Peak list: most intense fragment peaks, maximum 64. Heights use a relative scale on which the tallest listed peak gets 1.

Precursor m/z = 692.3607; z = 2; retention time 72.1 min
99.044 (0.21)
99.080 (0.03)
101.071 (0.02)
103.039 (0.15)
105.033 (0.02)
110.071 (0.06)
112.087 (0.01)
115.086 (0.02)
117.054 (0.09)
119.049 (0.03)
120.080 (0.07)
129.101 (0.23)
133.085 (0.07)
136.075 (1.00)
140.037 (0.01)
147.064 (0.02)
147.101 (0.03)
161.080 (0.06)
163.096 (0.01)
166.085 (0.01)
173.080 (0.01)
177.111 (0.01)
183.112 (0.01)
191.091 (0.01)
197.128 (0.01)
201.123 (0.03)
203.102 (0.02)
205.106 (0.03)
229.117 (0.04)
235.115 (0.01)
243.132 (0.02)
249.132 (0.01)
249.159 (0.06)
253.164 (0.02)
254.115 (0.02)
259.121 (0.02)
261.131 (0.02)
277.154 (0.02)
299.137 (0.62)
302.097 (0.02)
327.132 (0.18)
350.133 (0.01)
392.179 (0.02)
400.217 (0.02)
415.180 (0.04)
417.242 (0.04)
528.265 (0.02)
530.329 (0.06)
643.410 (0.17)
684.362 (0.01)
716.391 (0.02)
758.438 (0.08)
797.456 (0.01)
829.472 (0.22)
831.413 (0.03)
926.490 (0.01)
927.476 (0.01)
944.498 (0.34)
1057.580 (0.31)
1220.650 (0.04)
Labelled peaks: {"y3 +REI": 417.242, "y4 +L": 530.329, "y5 +L": 643.410, "y6 +D": 758.438, "y7 +A": 829.472, "y8 +D": 944.498, "y9 +I": 1057.580, "y10 +Y": 1220.650, "b2 +YY": 327.132, "y2-H2O": 243.132, "y3-NH3": 400.217, "y8-H2O": 926.490, "y8-NH3": 927.476, "a2": 299.137, "int(ID-CO)": 201.123, "int(ID)": 229.117, "int(YI-CO)": 249.159, "int(YI)": 277.154, "int(DAD)": 302.097, "int(YID)": 392.179, "int(IDAD)": 415.180, "imm(R-NH3)": 112.087, "imm(Y)": 136.075}
Ranked matches: {"YYIDADLLREI": "99%"}
Modifications: none; Chemical formula: C64H98N14O20; Bond coverage: 8 of 10; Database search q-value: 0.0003; Taxon: Homo sapiens; Neutral mass: 1382.707 Da

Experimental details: The sample was sourced from Homo sapiens. Immunopeptidomics study profiling the HLA class I ligandome (peptides presented by HLA class I) of the colorectal cancer cell line HCT15 carrying beta-2-microglobulin (HCT15/b2m). HLA class I complexes were immunoprecipitated with the W6/32 antibody and the eluted peptides analysed by LC-MS/MS; a single run is deposited. Digestion enzyme: none used. Spectra were acquired on Q Exactive.